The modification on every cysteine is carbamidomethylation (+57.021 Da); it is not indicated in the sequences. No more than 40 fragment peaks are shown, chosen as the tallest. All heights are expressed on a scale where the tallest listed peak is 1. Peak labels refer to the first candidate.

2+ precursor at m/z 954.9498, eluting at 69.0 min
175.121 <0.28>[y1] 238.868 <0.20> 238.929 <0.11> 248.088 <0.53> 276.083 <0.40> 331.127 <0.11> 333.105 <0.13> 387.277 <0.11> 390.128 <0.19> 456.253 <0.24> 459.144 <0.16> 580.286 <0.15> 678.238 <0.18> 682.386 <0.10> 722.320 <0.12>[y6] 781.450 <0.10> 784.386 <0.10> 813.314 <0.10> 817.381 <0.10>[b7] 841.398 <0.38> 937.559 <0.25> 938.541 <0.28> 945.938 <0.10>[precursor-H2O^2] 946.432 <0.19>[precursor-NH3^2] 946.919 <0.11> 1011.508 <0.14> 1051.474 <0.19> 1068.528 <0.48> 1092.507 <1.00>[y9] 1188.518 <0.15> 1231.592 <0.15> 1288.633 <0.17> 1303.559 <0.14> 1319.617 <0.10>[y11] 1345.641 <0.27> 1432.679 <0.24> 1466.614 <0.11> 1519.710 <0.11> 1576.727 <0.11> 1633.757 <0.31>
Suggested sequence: MSLEENLPCISCVSNR
Match probability: 0.55
Also possible: other - 0.45

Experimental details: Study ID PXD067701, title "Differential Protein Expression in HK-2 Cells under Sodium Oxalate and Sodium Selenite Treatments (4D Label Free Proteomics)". This sample is of Homo sapiens origin. The sample: strain: HK-2; material: cells. Cleaved with trypsin. Instrument used: Q Exactive. Fragmentation used: HCD.